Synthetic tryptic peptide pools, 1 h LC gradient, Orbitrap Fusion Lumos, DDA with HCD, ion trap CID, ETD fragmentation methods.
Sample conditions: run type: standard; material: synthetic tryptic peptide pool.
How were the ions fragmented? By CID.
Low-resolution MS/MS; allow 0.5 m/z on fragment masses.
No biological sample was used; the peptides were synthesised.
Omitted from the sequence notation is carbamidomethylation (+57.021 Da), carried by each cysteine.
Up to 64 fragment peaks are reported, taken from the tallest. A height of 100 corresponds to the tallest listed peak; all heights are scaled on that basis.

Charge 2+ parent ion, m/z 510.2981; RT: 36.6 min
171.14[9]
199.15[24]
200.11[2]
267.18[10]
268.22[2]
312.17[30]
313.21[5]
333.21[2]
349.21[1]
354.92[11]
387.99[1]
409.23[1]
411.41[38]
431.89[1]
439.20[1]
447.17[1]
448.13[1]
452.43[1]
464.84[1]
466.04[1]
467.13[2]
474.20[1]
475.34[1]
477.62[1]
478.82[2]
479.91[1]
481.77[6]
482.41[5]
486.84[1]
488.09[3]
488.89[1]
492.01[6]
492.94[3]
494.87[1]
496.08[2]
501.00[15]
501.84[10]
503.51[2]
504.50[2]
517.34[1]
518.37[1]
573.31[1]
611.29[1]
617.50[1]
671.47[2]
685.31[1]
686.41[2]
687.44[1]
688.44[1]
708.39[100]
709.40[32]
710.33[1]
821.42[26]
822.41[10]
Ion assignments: 708.39 is y6; 354.92 is y6(2+); 821.42 is y7 +I; 411.41 is y7(2+); 199.15 is b2 +VV; 312.17 is b3 +I; 171.14 is a2; 709.40 is y6 13C; 822.41 is y7 13C
Rank 1: VVIPYVSSR (confident, 99%)
Mods: none | Elemental formula: C47H78N12O13 | Precursor error: +0.5 ppm | Bonds covered: 2 of 8 | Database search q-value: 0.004 | Measured neutral mass: 1018.582 Da | Peptide ends: one end was not made by the enzyme